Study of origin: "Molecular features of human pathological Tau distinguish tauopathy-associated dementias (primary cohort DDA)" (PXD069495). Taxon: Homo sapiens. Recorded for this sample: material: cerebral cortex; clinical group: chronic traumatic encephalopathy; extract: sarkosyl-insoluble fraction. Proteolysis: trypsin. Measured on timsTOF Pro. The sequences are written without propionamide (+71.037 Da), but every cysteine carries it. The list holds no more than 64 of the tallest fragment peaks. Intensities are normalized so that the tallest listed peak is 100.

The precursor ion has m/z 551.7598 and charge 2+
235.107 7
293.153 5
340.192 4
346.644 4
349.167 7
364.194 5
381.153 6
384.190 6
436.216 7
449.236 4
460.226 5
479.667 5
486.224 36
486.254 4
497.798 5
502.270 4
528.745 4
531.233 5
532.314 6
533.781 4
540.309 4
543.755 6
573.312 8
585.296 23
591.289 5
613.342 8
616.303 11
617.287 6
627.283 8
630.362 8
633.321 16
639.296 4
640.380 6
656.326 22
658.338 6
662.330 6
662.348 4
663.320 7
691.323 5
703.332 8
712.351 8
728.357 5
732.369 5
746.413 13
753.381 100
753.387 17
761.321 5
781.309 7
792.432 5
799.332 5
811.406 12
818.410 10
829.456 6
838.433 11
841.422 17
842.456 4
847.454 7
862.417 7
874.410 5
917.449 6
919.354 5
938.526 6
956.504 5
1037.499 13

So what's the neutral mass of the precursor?
Subtract 1.00728 from the m/z and multiply the result by 2: 1101.505 Da.

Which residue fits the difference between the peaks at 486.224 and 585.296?
The residue matching the gap of 99.072 is valine (V), residue mass 99.068.

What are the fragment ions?
- 349.17: y2 +CR
- 486.22: y3 +H
- 585.30: y4 +V
- 293.15: y4²⁺
- 656.33: y5 +A
- 753.38: y6 +P
- 617.29: b6
- 639.30: y5-NH3

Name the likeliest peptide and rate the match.
GEYPAVHCR - high

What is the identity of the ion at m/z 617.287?
m/z 617.287 is assigned as b6, that is, the first 6 residues (GEYPAV), charge 1+.

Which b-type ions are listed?
b6.